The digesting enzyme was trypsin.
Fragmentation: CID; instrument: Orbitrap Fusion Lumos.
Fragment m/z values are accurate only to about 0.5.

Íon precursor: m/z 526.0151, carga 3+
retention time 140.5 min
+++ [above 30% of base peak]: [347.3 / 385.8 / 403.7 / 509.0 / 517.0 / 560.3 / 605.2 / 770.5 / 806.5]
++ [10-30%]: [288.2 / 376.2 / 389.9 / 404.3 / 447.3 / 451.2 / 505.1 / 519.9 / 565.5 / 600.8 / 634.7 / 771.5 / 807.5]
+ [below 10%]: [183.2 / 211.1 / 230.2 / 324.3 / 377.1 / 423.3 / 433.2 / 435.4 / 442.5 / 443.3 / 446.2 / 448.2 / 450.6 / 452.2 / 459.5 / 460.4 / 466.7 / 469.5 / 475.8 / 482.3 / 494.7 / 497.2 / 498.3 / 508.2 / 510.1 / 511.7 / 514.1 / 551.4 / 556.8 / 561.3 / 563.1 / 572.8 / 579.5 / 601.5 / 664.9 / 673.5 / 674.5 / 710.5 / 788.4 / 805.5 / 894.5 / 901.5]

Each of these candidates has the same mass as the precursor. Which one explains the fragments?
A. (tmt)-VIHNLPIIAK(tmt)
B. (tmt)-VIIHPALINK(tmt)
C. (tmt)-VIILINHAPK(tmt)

Choice A, (tmt)-VIHNLPIIAK(tmt). Series b and y, matched ions: 15 for A, 4 for B and 5 for C.

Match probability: 0.99
Marked peaks:
ion	m/z
y1	376.2
y2	447.3
y3	560.3
y4	673.5
y5	770.5
y5^2	385.8
b3	579.5
b4^2	347.3
b5	806.5
b5^2	403.7
b7^2	509.0
b8^2	565.5
b9^2	600.8
b5-H2O	788.4
a3	551.4
y1 M+1	377.1
y2 M+1	448.2
y5 M+1	771.5
b5 M+1	807.5